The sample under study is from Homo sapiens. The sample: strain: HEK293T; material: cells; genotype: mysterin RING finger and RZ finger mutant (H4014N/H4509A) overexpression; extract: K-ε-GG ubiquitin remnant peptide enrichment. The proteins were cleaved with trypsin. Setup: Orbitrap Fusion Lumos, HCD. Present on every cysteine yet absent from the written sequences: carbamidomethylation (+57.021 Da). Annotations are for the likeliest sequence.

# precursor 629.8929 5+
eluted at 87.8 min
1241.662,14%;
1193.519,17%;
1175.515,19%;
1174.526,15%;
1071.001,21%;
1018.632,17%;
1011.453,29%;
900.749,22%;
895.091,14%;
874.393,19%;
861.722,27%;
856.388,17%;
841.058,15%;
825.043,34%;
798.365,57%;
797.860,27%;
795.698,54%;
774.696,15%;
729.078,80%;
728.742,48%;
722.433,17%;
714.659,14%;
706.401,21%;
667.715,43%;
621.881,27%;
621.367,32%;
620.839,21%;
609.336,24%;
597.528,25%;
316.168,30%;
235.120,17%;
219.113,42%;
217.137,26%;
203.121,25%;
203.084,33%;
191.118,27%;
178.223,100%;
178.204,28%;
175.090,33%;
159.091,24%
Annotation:
| m/z | ion |
|---|---|
| 874.393 | y(6) |
| 1011.453 | y(7) |
| 1174.526 | y(8) |
| 797.860 | y(11)^2 |
| 1071.001 | y(16)^2 |
| 795.698 | y(18)^3 |
| 203.084 | b(2) |
| 316.168 | b(3) |
| 856.388 | y(6)-H2O |
| 175.090 | a(2) |
| 159.091 | W immonium |
Match: MAIMVQSPM(ox)FDGKVPHWYHFSCFWK
Confidence in the match: about even
Lower-ranked matches: MAIM(ox)VQSPMFDGKVPHWYHFSCFWK [about even]
Measured neutral mass: 3144.428 Da